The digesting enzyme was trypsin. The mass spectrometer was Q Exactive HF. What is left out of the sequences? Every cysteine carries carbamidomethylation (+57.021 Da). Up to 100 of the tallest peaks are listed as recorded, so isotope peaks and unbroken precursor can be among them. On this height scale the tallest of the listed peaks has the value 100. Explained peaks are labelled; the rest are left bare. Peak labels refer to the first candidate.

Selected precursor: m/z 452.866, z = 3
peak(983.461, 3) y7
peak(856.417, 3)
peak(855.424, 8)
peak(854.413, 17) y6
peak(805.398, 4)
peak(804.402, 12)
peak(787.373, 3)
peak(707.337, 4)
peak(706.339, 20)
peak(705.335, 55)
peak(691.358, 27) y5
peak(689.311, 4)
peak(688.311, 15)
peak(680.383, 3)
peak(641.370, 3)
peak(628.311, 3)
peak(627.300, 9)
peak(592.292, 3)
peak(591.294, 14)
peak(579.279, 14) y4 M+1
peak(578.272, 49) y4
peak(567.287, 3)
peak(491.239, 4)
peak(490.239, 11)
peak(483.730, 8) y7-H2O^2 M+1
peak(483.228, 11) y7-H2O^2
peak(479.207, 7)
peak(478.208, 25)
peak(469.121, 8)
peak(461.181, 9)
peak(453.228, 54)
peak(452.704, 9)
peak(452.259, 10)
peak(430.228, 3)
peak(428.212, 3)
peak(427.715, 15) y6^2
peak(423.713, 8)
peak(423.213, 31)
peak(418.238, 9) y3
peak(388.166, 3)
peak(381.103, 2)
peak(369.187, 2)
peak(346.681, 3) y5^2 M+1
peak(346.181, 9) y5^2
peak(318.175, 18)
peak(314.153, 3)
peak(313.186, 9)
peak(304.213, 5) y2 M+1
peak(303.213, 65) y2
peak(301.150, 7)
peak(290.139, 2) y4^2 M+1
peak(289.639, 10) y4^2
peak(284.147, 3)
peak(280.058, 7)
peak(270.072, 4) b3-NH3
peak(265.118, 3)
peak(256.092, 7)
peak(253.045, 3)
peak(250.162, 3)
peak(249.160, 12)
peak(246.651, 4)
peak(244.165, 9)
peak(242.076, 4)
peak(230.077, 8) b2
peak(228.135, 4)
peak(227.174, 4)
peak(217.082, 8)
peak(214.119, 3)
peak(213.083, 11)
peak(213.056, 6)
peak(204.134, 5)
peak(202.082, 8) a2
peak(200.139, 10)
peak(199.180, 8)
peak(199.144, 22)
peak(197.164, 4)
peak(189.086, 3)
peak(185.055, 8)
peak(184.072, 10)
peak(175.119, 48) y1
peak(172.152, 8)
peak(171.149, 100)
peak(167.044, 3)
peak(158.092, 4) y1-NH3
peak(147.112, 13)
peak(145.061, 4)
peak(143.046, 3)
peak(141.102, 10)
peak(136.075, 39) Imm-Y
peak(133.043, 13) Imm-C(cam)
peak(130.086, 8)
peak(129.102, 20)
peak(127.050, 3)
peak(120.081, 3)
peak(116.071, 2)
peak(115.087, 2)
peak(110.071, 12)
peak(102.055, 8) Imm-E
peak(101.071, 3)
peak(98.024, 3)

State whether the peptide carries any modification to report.
The answer is no.

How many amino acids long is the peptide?
Its length is 11 residues.

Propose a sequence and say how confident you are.
NDGSEYICDKR
Certainty: 99%

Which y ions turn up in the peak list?
y1, y2, y3, y4, y5, y6 and y7.

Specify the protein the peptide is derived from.
Uncharacterized protein (DPMN_031324, A0A9D4RH80), residues 1135 to 1145.

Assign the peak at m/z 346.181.
m/z 346.181 corresponds to y5^2, i.e. the last 5 residues (ICDKR), charge 2+.